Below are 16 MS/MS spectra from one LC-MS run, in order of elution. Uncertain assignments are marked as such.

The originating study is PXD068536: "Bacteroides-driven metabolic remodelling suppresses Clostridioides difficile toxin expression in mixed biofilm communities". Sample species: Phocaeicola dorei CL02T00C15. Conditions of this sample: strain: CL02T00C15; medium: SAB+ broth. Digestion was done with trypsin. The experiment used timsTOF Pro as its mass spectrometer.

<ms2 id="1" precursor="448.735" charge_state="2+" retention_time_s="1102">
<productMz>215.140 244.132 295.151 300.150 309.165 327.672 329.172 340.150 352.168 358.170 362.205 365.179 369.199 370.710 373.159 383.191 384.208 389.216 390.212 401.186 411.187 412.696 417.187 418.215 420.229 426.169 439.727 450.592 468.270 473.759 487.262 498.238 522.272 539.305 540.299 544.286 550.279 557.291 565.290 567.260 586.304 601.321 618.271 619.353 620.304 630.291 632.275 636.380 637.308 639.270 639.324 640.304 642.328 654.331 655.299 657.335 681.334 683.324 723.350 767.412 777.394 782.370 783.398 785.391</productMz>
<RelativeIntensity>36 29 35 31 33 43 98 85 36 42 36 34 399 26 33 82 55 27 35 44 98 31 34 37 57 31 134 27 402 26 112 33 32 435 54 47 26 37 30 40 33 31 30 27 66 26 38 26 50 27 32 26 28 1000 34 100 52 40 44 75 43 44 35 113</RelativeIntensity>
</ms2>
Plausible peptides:
  ELVGEGHR - long shot
Fragment matches:
ion	m/z
y(3)	369.199
y(4)	498.238
y(6)	654.331
y(6)(2+)	327.672
y(7)	767.412
y(7)(2+)	384.208
y(2)-NH3	295.151
y(3)-NH3	352.168
y(6)-NH3	637.308
a(2)	215.140
precursor-H2O(2+)	439.727

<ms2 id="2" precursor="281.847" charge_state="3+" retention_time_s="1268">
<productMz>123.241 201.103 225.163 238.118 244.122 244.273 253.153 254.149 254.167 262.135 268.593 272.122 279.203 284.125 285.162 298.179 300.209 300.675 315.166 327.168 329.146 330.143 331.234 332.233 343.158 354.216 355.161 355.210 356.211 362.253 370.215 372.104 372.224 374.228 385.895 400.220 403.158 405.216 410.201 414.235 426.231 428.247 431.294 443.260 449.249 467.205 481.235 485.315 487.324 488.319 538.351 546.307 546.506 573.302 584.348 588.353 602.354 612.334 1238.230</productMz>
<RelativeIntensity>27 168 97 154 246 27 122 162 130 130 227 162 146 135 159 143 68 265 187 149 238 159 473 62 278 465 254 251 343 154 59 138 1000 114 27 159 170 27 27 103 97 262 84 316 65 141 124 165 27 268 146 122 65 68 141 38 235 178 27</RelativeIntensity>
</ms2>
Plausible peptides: no peptide assigned

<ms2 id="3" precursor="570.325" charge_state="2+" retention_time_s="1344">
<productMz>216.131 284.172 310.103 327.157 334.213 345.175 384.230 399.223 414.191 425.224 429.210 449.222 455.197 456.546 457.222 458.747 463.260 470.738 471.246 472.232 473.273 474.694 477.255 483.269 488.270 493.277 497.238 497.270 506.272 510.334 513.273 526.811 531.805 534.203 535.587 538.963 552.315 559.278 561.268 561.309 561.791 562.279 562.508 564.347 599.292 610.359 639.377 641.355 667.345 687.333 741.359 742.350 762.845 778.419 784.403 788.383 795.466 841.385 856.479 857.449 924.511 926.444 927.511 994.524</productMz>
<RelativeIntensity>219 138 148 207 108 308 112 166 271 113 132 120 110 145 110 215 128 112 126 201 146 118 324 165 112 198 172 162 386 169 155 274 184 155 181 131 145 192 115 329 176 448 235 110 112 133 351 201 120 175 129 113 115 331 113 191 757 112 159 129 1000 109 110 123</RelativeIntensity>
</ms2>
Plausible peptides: no reliable match

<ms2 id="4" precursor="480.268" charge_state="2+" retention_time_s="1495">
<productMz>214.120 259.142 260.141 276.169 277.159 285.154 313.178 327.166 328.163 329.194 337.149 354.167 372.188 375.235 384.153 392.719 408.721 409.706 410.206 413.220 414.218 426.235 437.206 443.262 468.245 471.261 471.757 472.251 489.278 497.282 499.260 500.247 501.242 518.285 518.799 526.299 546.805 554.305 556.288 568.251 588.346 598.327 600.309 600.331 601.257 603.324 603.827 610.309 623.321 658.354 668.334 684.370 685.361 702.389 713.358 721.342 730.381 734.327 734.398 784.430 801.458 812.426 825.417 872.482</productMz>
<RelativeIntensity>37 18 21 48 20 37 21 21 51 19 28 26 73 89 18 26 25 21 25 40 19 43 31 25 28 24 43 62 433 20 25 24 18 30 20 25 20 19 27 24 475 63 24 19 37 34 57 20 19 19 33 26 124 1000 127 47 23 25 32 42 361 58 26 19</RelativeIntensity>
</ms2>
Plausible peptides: not identified

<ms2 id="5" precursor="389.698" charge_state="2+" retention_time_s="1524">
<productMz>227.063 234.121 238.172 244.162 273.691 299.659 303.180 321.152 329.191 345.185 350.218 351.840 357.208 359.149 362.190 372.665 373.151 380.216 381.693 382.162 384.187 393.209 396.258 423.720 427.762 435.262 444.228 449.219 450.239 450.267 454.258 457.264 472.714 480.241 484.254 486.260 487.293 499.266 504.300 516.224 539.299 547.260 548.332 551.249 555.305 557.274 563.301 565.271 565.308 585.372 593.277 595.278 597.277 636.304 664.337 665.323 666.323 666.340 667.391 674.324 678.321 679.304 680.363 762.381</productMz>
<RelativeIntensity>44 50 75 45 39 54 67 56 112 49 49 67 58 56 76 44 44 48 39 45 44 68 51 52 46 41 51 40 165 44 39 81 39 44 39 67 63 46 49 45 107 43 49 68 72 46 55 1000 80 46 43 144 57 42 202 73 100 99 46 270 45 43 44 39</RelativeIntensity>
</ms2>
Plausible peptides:
  NVDFAGR - very likely
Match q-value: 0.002; Organism: Phocaeicola dorei
Fragment matches:
ion	m/z
y(3)	303.180
y(4)	450.239
y(5)	565.271
y(6)	664.337
b(5)	547.260

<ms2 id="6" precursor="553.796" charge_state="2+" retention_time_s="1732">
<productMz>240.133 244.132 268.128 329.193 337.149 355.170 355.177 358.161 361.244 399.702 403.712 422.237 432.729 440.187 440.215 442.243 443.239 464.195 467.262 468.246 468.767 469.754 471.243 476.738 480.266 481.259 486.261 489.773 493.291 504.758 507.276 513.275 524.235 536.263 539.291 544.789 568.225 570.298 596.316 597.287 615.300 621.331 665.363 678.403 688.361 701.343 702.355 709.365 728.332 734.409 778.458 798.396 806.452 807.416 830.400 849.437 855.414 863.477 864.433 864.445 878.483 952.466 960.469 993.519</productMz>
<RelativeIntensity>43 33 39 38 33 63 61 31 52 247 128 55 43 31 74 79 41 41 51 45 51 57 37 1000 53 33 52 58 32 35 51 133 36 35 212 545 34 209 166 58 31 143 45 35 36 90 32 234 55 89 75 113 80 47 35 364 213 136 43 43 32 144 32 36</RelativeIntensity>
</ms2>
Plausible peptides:
  EKDIEMTLK - very likely
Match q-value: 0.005
Fragment matches:
ion	m/z
y(3)	361.244
y(5)	621.331
y(6)	734.409
y(7)	849.437
b(5)	615.300
b(8)	960.469
y(8)-H2O(2+)	480.266
b(2)-H2O	240.133
b(4)-H2O	468.246
b(5)-H2O	597.287
b(6)-H2O	728.332
precursor-H2O(2+)	544.789
int(DIE)	358.161

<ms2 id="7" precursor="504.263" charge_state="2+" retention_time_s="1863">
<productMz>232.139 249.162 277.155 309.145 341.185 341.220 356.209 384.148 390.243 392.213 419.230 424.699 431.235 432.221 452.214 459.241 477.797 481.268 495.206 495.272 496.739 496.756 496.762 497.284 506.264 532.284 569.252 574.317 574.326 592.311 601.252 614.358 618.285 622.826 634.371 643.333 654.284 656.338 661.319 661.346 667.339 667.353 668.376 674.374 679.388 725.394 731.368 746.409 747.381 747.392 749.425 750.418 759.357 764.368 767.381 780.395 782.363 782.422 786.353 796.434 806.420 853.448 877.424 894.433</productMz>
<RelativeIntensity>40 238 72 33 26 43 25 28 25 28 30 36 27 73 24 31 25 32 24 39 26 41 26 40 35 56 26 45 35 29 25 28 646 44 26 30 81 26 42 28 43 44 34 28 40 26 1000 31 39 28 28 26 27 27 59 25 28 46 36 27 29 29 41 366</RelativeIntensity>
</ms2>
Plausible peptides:
  IYLDAAEGR - likely
Fragment matches:
ion	m/z
y(2)	232.139
y(4)	432.221
y(6)	618.285
y(7)	731.368
y(8)	894.433
b(2)	277.155
b(3)	390.243
a(2)	249.162

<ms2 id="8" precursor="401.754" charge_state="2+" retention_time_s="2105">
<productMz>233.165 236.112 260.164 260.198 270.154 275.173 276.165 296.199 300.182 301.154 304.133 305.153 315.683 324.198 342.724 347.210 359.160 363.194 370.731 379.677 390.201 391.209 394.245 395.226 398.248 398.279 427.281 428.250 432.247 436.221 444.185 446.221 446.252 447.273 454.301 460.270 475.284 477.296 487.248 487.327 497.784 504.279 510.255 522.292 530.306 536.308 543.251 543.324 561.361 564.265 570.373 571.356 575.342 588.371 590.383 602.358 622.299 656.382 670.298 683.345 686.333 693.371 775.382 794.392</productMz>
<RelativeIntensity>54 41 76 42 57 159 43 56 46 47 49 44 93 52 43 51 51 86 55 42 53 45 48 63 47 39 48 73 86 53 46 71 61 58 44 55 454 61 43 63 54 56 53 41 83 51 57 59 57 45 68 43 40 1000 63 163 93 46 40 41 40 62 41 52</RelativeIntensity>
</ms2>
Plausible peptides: not identified

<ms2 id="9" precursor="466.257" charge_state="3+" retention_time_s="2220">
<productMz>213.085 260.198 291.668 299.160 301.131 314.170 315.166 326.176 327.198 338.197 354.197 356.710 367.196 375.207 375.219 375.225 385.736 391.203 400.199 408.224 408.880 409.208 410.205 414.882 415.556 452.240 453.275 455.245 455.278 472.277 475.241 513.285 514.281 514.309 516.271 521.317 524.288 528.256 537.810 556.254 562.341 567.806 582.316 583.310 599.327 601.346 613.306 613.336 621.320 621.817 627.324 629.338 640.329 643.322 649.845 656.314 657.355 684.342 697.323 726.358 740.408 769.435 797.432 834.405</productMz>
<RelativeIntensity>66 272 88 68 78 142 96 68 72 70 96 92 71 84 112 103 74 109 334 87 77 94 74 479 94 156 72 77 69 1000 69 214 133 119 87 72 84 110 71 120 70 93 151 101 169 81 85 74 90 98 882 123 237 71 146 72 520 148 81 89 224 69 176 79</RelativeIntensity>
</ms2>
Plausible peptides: unknown

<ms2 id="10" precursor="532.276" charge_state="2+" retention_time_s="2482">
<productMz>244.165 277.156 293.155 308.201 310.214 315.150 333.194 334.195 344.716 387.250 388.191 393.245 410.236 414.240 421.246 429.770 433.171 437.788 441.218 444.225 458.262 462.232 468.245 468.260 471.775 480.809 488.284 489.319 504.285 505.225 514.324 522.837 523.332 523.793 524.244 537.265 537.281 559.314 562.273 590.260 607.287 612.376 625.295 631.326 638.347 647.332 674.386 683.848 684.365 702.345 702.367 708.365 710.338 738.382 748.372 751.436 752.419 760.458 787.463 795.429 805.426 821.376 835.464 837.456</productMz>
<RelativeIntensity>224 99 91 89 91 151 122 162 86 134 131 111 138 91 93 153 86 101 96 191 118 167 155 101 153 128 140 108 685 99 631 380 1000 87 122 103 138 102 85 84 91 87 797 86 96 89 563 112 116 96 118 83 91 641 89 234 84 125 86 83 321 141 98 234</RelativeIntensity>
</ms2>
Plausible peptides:
  EPVIYEWK - very likely
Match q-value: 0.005
Fragment matches:
ion	m/z
y(2)	333.194
y(3)	462.232
y(4)	625.295
y(5)	738.382
y(6)	837.456
y(3)-H2O	444.225
y(4)-H2O	607.287
b(4)-H2O	421.246
int(PVI)	310.214

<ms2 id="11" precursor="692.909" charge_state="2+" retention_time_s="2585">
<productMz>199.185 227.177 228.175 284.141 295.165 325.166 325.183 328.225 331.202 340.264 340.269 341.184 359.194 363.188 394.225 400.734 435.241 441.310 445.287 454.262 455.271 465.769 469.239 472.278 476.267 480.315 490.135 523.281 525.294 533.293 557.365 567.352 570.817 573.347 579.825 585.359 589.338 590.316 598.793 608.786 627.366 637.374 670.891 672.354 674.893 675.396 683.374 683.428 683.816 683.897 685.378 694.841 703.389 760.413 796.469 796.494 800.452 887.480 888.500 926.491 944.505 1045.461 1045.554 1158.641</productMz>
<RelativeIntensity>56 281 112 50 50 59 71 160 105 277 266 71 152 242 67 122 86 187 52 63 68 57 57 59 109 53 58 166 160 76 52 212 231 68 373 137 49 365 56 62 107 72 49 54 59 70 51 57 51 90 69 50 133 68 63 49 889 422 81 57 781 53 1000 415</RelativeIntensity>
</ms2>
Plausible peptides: not identified

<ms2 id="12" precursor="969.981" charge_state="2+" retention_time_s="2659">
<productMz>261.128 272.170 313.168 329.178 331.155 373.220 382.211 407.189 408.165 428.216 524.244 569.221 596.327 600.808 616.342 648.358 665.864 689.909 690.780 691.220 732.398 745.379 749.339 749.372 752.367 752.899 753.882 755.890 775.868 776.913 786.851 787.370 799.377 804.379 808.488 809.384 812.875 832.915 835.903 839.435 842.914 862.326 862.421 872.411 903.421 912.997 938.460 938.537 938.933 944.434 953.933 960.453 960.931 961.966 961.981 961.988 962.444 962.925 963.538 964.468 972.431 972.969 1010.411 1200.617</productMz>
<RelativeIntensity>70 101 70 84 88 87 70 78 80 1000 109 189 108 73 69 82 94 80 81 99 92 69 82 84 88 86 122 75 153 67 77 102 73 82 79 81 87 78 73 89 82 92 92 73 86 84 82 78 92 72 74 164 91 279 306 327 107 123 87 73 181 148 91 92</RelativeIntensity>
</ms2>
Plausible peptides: unassigned

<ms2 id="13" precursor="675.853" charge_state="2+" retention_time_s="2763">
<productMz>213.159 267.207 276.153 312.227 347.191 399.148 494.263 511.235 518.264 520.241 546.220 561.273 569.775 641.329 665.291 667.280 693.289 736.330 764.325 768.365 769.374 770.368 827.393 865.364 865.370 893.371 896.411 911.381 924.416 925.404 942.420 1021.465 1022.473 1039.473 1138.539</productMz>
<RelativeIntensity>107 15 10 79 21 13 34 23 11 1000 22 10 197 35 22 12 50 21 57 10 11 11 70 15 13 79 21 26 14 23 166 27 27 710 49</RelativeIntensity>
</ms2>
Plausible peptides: no reliable match

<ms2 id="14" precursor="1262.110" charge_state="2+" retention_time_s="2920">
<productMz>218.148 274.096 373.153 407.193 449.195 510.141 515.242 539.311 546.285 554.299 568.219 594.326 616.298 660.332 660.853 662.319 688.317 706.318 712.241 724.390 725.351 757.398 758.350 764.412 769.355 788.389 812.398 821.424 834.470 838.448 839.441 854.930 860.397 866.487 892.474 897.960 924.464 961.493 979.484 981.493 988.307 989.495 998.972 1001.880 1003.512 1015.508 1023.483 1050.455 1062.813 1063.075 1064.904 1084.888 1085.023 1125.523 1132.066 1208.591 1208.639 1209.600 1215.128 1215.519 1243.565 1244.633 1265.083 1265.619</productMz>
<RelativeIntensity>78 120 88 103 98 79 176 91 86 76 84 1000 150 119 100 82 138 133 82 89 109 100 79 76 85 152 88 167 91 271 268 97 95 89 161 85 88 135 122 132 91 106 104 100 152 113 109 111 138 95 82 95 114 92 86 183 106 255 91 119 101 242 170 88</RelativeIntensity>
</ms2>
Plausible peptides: no peptide assigned

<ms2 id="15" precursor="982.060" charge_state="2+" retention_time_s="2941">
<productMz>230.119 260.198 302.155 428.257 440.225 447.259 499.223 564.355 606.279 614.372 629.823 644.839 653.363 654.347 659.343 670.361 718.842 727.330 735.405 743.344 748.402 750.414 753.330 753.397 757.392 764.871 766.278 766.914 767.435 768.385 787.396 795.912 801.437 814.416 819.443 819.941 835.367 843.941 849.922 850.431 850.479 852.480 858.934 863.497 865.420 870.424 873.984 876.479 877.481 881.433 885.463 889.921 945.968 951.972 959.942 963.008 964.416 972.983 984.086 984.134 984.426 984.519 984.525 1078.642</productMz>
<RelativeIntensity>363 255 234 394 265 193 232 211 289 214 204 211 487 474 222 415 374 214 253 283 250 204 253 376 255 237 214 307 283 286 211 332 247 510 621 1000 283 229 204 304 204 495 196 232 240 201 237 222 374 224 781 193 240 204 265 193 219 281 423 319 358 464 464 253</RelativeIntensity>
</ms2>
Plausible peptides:
  LVLPAEGSIVVAPADEAALK - likely
Fragment matches:
ion	m/z
y(2)	260.198
y(8)	814.416
y(9)	885.463
y(10)	984.525
y(15)(2+)	735.405
y(17)(2+)	819.443
b(8)	767.435
b(11)	1078.642
y(17)(2+)+i	819.941

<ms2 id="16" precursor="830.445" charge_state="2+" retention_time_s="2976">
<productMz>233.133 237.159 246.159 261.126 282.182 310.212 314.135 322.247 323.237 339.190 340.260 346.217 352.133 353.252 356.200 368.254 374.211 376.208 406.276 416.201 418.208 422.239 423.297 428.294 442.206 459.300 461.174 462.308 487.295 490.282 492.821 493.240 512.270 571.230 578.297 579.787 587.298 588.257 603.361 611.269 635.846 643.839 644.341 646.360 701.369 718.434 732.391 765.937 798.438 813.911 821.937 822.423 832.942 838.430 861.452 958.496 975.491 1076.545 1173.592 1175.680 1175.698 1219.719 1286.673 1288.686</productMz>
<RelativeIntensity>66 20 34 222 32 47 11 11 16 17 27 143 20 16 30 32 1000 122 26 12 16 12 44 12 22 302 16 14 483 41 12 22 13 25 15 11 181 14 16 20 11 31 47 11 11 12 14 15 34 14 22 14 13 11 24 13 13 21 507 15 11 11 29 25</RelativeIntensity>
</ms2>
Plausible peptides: unknown